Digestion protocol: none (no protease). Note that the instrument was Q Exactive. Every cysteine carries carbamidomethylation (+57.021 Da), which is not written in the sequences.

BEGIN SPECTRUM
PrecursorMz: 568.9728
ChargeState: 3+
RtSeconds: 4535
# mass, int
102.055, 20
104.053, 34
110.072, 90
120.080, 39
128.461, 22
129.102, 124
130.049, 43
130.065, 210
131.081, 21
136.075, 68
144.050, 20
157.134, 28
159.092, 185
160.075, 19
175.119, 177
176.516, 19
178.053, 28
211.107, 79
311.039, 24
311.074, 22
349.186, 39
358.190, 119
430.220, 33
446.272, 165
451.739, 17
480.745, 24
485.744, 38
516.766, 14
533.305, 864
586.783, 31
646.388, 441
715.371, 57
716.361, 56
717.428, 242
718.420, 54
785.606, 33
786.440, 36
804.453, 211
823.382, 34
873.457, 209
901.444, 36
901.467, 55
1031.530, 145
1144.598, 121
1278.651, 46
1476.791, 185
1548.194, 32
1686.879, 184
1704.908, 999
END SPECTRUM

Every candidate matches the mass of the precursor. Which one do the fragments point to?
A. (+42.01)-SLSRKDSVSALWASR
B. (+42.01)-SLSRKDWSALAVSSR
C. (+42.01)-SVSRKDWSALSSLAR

The answer is C.

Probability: 0.99
Matched peaks:
y1	175.12
y4	446.27
y5	533.31
y6	646.39
y7	717.43
y8	804.45
y13	1476.79
b1	130.05
b6	715.37
b6 2+	358.19
b7	901.44
y8-H2O	786.44
b2-H2O	211.11
b6-H2O 2+	349.19
b8-H2O 2+	485.74
a1	102.06
a7	873.46
p	1704.91
Imm-W	159.09
y7 M+1	718.42